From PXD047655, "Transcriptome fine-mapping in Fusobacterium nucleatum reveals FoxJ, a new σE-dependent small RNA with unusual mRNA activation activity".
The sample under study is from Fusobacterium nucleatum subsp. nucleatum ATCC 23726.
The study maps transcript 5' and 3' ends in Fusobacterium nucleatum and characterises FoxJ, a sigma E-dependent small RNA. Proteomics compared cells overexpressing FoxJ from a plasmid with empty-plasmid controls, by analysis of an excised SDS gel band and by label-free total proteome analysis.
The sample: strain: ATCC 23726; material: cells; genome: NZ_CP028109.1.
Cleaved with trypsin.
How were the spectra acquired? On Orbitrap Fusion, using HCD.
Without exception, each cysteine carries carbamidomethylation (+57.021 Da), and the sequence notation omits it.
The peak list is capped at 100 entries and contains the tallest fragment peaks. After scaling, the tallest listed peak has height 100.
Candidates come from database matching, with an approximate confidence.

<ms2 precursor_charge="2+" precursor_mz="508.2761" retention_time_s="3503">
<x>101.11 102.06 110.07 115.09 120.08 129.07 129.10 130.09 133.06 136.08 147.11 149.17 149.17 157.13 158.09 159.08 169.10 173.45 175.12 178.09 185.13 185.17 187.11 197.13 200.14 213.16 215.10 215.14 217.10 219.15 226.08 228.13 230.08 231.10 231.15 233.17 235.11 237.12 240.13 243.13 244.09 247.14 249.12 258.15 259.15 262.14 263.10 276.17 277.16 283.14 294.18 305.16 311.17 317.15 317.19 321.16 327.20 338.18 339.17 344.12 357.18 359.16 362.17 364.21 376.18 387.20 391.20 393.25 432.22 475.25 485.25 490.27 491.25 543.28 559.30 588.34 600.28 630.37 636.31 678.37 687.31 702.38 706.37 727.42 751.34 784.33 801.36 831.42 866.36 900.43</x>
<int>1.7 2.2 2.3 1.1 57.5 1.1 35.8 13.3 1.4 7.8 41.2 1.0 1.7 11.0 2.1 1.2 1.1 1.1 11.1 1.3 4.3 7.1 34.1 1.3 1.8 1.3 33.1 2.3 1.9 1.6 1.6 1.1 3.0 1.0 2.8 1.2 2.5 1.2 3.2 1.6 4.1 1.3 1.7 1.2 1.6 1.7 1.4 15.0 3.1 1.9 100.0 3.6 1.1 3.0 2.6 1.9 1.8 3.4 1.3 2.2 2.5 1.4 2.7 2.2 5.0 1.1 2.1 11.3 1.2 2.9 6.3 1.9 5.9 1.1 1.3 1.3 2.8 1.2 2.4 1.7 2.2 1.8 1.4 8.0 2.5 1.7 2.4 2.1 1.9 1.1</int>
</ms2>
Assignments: [(147.11, "y1"), (262.14, "y2"), (376.18, "y3"), (475.25, "y4"), (588.34, "y5"), (702.38, "y6"), (831.42, "y7"), (185.13, "b2"), (129.10, "y1-H2O"), (130.09, "y1-NH3"), (359.16, "y3-NH3"), (157.13, "a2"), (101.11, "Imm-K"), (102.06, "Imm-E")]
Call: ALENLVNDK
Confidence: almost certain
Calculated monoisotopic mass: 1014.5346 Da; Precursor mass error: +3.0 ppm; Share of listed intensity explained: 23%; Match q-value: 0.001